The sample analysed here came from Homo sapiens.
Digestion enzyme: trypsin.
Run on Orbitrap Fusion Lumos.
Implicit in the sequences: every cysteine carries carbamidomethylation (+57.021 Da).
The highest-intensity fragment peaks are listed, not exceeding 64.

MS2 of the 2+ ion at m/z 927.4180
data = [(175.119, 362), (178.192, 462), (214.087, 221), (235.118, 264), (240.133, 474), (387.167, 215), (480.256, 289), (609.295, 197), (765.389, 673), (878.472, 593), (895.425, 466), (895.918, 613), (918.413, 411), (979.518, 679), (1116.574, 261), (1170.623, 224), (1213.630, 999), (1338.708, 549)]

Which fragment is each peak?
175.119 is y1 +R; 480.256 is y4 +FGT; 609.295 is y5 +E; 765.389 is y7 +GV; 878.472 is y8 +I; 979.518 is y9 +T; 1116.574 is y10 +H; 1213.630 is y11 +P; 895.425 is prec-CH4SO++; 918.413 is prec-H2O++; 235.118 is internal PH

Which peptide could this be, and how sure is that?
FM[+15.9949]ADCPHTIGVEFGTR
How sure: 99%

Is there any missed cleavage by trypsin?
No, none.

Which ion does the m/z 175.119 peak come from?
mz=175.119; ion=y1; description=the last residue (R), charge 1+